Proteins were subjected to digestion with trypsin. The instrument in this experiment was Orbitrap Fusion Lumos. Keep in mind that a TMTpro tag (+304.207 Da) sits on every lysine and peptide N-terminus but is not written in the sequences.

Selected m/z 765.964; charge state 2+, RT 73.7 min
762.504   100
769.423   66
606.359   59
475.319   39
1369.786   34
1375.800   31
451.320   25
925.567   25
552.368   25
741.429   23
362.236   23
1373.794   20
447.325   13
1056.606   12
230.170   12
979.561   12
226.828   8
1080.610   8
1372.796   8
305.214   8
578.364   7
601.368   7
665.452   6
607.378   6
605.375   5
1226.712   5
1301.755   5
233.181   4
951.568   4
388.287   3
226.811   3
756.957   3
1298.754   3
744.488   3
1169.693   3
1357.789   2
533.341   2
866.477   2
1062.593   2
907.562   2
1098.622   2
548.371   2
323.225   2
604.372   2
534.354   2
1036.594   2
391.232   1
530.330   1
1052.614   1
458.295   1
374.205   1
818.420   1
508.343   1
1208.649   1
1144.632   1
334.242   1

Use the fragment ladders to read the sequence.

With m/z 765.964 and charge 2+, the precursor has a neutral mass of 1529.913 Da.

y-ion ladder, read starting at the C-terminus, from H2O plus a proton (19.018):
y1 451.320: +432.302 = K(+304.21)
y2 552.368: +101.048 = T
y3 665.452: +113.084 = L/I
y4 762.504: +97.052 = P
y5 925.567: +163.063 = Y
y6 1056.606: +131.039 = M
y7 1169.693: +113.087 = L/I
From the final y ion to the full peptide (MH+): 361.23 = G with the terminal +304.21

Starting from a proton (1.007), the b series reads from the N-terminus:
b1 362.236: +361.229 = G with the terminal +304.21
b2 475.319: +113.083 = L/I
b3 606.359: +131.040 = M
b4 769.423: +163.064 = Y
b5 866.477: +97.054 = P
b6 979.561: +113.084 = L/I
b7 1080.610: +101.049 = T
Delta mass, final b ion to full peptide (MH+ minus water): 432.30 = K(+304.21)

The matched peptide is GIMYPLTK, calculated mass 1529.914 Da. The ladders do not distinguish L from I.

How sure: 0.99
Peak identities:
305.214  tag ion
334.242  a1
362.236  b1
374.205  int YPL
447.325  a2
451.320  y1
475.319  b2
534.354  y2-H2O
552.368  y2
578.364  a3
606.359  b3
665.452  y3
741.429  a4
744.488  y4-H2O
756.957  precursor-H2O++
762.504  y4
769.423  b4
866.477  b5
907.562  y5-H2O
925.567  y5
951.568  a6
979.561  b6
1052.614  a7
1056.606  y6
1062.593  b7-H2O
1080.610  b7
1169.693  y7